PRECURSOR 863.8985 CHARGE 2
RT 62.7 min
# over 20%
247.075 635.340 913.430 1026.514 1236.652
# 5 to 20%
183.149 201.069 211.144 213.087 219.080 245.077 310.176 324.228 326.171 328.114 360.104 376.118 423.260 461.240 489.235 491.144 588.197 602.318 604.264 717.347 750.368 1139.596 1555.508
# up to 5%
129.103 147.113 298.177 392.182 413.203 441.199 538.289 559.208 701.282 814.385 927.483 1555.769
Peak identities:
147.113 → y1 +K
310.176 → y2 +Y
423.260 → y3 +I
538.289 → y4 +D
635.340 → y5 +P
750.368 → y6 +D
913.430 → y7 +Y
1026.514 → y8 +L
1139.596 → y9 +I
1236.652 → y10 +P
247.075 → b2 +MD
376.118 → b3 +E
491.144 → b4 +D
588.197 → b5 +P
701.282 → b6 +I
129.103 → y1-H2O
219.080 → a2
183.149 → int(PI-CO)
211.144 → int(PI)
213.087 → int(DP)
245.077 → int(DE)
324.228 → int(PIL)
326.171 → int(DPI)
328.114 → int(DPD)
360.104 → int(DED)
392.182 → int(LYD)
441.199 → int(DPDI)
489.235 → int(LYDP)
602.318 → int(PILYD)
Best hit: MDEDPILYDPDIYK 0.99
PTMs: none
Molecular formula: C78H115N15O27S
Theoretical neutral mass: 1725.7808 Da
Precursor error: +1.0 ppm
Explained intensity: 88%
Cleavages seen: 12 of 13
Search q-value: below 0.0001
Protein match: (R)-2-hydroxyglutaryl-CoA dehydratase subunit beta (hgdB, A0A0B7GRP3)
Measured neutral mass: 1725.782 Da

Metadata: Experimental condition: organism: Treponema phagedenis; material: cell pellet. Protease: trypsin. Data acquired on Q Exactive.